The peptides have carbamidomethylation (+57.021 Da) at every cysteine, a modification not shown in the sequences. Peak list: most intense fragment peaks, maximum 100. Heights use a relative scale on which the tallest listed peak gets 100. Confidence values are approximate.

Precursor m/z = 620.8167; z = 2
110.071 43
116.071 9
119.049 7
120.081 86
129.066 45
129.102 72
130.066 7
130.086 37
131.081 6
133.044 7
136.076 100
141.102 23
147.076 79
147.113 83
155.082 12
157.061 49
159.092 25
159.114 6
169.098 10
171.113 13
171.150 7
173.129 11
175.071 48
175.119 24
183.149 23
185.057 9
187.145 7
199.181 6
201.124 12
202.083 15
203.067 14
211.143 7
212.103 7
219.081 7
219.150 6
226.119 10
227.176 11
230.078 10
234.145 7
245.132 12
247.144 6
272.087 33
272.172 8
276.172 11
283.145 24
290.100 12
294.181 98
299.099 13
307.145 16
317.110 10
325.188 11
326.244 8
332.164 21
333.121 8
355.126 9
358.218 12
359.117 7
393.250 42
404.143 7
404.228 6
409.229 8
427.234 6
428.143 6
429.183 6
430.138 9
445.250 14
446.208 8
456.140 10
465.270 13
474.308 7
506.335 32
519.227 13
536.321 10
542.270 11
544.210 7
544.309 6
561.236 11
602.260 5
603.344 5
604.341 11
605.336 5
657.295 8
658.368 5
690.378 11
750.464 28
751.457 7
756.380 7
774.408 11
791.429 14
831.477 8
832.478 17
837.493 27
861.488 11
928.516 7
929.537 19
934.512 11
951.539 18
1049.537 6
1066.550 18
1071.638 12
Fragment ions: y1 at 147.11, y2 at 294.18, y3 at 393.25, y4 at 506.34, y6 at 750.46, y7 at 837.49, y8 at 951.54, y9 at 1066.55, b2 at 175.07, b3 at 290.10, b4 at 404.14, y1-H2O at 129.10, y1-NH3 at 130.09, y2-H2O at 276.17, y8-NH3 at 934.51, y9-NH3 at 1049.54, b2-H2O at 157.06, b3-H2O at 272.09, a2 at 147.08, int(SN(+0.98)-H2O) at 185.06, int(LL-CO) at 199.18, int(NS) at 202.08, int(SN(+0.98)) at 203.07, int(SM) at 219.08, int(VF-CO) at 219.15, int(LL) at 227.18, int(N(+0.98)N) at 230.08, int(ML) at 245.13, int(VF) at 247.14, int(SN(+0.98)N-H2O) at 299.10, int(SN(+0.98)N) at 317.11, int(LLV) at 326.24, int(SML) at 332.16, int(NSM) at 333.12, int(MLL) at 358.22, int(SMLL) at 445.25, int(NSML) at 446.21, imm F at 120.08
Leading candidate: SSN(+0.98)NSMLLVFK (99%)
Mods: deamidation on N3
Intensity explained: 55%
Bonds covered: 8 of 10
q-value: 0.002

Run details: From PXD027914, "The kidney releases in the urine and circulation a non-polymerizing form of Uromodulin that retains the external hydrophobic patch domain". Sample: Homo sapiens. Sample conditions: material: urine; method: Orbitrap Exploris 480, FAIMS 3 compensation voltages, 180 min gradient. Peptides were generated by digestion with trypsin. The spectra were recorded with HCD fragmentation.